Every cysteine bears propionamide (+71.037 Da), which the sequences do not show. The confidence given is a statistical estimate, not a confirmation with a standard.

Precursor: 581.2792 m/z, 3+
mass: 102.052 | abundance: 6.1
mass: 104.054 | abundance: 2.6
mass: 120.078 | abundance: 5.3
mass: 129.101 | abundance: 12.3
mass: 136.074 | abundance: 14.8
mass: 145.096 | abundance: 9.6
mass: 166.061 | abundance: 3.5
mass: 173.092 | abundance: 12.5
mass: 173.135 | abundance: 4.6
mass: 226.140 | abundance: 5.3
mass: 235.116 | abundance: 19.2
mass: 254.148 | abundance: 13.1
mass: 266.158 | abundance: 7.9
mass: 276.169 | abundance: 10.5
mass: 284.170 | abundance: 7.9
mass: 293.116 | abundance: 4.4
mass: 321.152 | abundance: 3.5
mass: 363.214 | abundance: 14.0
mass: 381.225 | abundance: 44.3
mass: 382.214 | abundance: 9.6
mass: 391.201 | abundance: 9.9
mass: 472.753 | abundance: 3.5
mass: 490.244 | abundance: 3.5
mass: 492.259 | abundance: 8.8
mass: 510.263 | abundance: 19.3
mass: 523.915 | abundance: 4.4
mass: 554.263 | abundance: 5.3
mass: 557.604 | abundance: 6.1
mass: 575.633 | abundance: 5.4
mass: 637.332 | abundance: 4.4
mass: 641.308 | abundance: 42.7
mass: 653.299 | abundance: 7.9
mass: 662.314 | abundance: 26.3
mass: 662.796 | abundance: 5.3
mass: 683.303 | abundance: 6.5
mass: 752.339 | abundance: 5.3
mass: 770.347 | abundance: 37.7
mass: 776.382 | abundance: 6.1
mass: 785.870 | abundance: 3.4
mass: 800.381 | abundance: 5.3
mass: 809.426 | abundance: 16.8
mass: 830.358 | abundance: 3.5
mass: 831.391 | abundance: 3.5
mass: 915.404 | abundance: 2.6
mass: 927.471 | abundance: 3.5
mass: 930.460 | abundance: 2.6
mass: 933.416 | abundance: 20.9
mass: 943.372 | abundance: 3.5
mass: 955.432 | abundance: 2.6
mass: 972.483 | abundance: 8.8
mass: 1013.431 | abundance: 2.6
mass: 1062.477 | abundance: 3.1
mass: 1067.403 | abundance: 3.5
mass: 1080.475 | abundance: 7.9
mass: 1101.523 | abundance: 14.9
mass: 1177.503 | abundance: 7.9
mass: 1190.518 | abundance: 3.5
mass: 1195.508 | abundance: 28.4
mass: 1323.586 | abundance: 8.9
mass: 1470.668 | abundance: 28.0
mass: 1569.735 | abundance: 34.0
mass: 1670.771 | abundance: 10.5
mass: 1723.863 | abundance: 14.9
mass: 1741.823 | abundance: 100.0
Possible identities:
#1 ATVFKDFYEMEPHK | firm, 99%
PTMs: none | Calculated monoisotopic mass: 1740.8181 Da | Residues the ladder does not order: H13-K14
Labelled peaks: immonium M (104.054), immonium F (120.078), y1-H2O (129.101), immonium Y (136.074), a2 (145.096), b2 (173.092), b3-H2O (254.148), internal FK (276.169), y2 (284.170), y5++ (321.152), y3-H2O (363.214), y3 (381.225), y4-H2O (492.259), y4 (510.263), y12+++ (523.915), internal KDFY (554.263), y13+++ (557.604), y5 (641.308), y10-H2O++ (653.299), y10++ (662.314), y6-H2O (752.339), y6 (770.347), y12-H2O++ (776.382), b7 (809.426), y7-H2O (915.404), y7 (933.416), b8 (972.483), y8-H2O (1062.477), y8 (1080.475), b9 (1101.523), y9-H2O (1177.503), y9 (1195.508), y10 (1323.586), y11 (1470.668), y12 (1569.735), y13 (1670.771), precursor (1741.823)

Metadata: Taxon: Dicentrarchus labrax. Conditions of this sample: run type: pooled QC. Protein cleavage by trypsin. What were the spectra measured on? TripleTOF 5600.